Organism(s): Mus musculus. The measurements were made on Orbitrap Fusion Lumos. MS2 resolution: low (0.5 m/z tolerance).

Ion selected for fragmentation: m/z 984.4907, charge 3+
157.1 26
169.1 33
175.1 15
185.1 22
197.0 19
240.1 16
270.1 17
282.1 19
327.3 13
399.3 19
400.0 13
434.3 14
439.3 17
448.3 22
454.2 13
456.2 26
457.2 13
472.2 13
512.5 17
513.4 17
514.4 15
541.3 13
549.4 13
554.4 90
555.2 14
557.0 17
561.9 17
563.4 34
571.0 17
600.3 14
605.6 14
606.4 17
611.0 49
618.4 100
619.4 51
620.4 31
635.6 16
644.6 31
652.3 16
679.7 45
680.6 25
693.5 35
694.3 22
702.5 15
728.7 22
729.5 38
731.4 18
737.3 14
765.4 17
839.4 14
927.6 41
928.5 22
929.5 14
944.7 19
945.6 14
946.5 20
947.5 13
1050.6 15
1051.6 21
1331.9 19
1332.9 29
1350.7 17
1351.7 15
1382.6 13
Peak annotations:
mz,ion
434.3,y4
618.4,y6 +PS
731.4,y7 +I
927.6,y9 +PV
1382.6,y14
157.1,b2^2 +RR
448.3,b8^2
563.4,b10^2 +ET
693.5,b12^2 +LF
399.3,b8-98^2
644.6,b12-98^2
679.7,b13-98^2
600.3,y6-18 or b18-98^3
619.4,y6 M+1
928.5,y9 M+1
Possible peptides:
* RRGS(ph)GSVDETLFALPAASEPVIPSSAEK: 80%
* RRGSGS(ph)VDETLFALPAASEPVIPSSAEK: 20%
The peaks do not settle the modification site.
Protein match: Reticulon-4 (Rtn4, Q99P72) | Residues: 162-189 | Species: Mus musculus